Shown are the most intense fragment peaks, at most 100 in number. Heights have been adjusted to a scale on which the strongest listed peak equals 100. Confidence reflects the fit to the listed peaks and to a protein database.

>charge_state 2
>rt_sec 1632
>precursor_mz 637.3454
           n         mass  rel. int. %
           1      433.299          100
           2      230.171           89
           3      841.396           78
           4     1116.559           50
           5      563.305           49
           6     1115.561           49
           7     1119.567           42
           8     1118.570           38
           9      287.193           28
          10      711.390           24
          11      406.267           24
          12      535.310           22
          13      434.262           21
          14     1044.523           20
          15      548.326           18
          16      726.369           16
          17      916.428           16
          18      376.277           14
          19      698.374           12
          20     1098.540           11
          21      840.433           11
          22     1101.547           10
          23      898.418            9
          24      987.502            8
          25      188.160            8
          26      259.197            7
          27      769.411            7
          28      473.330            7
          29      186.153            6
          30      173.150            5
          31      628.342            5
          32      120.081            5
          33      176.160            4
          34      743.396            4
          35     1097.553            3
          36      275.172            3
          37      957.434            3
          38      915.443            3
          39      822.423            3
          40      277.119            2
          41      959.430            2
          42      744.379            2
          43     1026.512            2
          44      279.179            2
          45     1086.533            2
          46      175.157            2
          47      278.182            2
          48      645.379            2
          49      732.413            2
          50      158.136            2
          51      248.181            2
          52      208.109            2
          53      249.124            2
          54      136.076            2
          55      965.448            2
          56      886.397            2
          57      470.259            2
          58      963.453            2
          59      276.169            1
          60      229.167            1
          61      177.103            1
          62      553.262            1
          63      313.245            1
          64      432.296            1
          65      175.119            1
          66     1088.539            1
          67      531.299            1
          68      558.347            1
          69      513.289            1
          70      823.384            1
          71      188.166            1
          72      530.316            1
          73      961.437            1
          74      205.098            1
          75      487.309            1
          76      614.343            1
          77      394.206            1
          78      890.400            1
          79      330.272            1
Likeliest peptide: (tmt)-GFEYDGK(tmt)
Confidence in the match: 99%
Formula: C53[13C]8H90N10[15N]2O17; Calculated monoisotopic mass: 1272.6756 Da; Matched intensity: 62%; Species: Rattus norvegicus; Neutral mass: 1272.676 Da
Peaks accounted for:
immonium F	120.081
immonium Y	136.076
whole tag	230.171
int(FE-CO)	249.124
a1	259.197
int(FE)	277.119
b1	287.193
y1	376.277
a2	406.267
y2	433.299
b2	434.262
y3-H2O	530.316
y3-NH3	531.299
a3	535.310
y3	548.326
b3	563.305
precursor-H2O^2+	628.342
a4	698.374
y4	711.390
b4	726.369
y5-H2O	822.423
b5-H2O	823.384
y5	840.433
b5	841.396
b6	898.418
y6	987.502

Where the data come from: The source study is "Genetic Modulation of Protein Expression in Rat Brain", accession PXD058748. The material is from Rattus norvegicus. Conditions of this sample: material: whole brain. The protease used was trypsin. Acquisition details: instrument Orbitrap Fusion, fragmentation HCD.